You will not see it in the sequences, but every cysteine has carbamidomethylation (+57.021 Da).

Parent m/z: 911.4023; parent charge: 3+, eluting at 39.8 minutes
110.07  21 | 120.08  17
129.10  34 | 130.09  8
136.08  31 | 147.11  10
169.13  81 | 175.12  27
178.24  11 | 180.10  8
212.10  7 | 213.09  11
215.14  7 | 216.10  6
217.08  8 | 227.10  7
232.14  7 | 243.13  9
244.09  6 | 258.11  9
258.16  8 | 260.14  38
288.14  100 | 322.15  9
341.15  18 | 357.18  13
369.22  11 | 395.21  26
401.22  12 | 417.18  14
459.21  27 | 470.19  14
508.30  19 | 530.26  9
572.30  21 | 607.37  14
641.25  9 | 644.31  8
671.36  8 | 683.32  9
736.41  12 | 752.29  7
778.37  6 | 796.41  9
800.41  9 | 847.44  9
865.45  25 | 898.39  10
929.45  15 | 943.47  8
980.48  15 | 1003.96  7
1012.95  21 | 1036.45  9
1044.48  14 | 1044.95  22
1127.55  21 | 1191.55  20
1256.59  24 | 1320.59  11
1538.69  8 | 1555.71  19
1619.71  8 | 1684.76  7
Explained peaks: 110.07 (immonium H) | 120.08 (immonium F) | 129.10 (a1) | 175.12 (y1) | 212.10 (int NP) | 213.09 (int PD) | 215.14 (int LE-28) | 216.10 (int EN-28) | 243.13 (int LE) | 244.09 (int EN) | 258.11 (int QE) | 258.16 (y2-64) | 260.14 (a2) | 288.14 (b2) | 322.15 (y2) | 341.15 (int ENP) | 357.18 (int LEN) | 395.21 (y3-64) | 401.22 (b3) | 459.21 (y3) | 470.19 (int PDQE) | 508.30 (y4-64) | 530.26 (b4) | 572.30 (y4) | 607.37 (y5-64) | 641.25 (int PDQEGN) | 644.31 (b5) | 671.36 (y5) | 736.41 (y6-64) | 800.41 (y6) | 865.45 (y7-64) | 929.45 (y7) | 980.48 (y8-64) | 1012.95 (y17-64^2) | 1044.48 (y8) | 1044.95 (y17^2) | 1127.55 (y9-64) | 1191.55 (y9) | 1256.59 (y10-64) | 1320.59 (y10) | 1555.71 (y13-64) | 1619.71 (y13) | 1684.76 (y14-64)
Ranking:
1. [Carbamyl]-IMLENPDQEGNQEFDEEVLHM[Oxidation]R | 0.85
2. anything else | 0.15
Molecular formula: C113H174N32O43S2; Precursor mass error: -0.1 ppm; Cleavages seen: 15 of 21; Observed mass: 2731.185 Da; Stretches of unproven order: I1-M2, P6-E9, G10-Q12

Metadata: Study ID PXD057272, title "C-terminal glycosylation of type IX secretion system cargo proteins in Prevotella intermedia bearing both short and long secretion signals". Sample from Prevotella intermedia ATCC 25611 = DSM 20706. Recorded for this sample: strain: ATCC 25611; medium: brain-heart infusion and tryptic soy broth with hemin, vitamin K and cysteine; time: 24 h growth. Peptides were produced with trypsin as the protease. Measured on Orbitrap Fusion Lumos.